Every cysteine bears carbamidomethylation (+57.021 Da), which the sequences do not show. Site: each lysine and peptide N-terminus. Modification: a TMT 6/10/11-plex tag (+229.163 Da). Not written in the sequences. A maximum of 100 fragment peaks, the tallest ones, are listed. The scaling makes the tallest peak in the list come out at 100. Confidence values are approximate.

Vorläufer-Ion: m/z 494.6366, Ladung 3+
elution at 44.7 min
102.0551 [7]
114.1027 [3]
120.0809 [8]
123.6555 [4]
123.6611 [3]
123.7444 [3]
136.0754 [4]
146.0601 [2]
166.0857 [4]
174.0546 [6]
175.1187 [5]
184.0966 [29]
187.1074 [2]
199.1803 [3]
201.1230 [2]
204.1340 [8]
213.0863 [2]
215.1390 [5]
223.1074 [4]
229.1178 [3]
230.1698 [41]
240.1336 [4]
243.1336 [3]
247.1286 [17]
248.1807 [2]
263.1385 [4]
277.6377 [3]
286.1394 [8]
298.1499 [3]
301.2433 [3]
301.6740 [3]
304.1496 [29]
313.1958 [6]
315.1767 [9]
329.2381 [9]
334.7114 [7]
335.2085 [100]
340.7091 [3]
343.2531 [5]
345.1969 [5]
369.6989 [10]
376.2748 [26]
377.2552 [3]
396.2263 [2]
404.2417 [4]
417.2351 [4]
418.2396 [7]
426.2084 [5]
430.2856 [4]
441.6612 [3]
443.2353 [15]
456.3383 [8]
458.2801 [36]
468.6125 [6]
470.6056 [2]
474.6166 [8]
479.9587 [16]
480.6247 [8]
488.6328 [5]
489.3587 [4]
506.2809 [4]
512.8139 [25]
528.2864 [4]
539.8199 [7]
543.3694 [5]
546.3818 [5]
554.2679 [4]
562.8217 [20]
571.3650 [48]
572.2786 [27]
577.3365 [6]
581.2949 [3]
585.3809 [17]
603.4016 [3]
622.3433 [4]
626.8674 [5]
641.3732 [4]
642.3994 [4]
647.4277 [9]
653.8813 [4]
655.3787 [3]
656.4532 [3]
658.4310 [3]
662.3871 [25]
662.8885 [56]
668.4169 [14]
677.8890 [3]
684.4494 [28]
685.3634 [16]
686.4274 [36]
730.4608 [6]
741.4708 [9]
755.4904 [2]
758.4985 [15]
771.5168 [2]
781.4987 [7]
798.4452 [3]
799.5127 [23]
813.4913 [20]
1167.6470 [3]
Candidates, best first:
  VELLETGIK with a sodium ion in place of a proton (+21.982 Da) (unlocalised), 0.90
Protein match: ATP synthase subunit beta (atpD, A0A6P1ZNR4)
Identified fragments: 376.2748 (y1 +K); 489.3587 (y2 +I); 546.3818 (y3 +G); 647.4277 (y4 +T); 798.4452 (y5 +E[+21.9819]); 512.8139 (y7^2 +LL); 577.3365 (y8^2 +E); 329.2381 (b1 +V); 458.2801 (b2 +E); 571.3650 (b3 +L); 684.4494 (b4 +L); 301.2433 (a1); 430.2856 (a2); 543.3694 (a3); 656.4532 (a4); 488.6328 (precursor-18^3); 102.0551 (immonium E); 230.1698 (intact tag)

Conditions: The sample was taken from Oceanidesulfovibrio marinus. Conditions of this sample: run type: fraction series; strain: CS1; material: cells. Enzyme: trypsin. Acquisition details: instrument Q Exactive Plus, fragmentation HCD.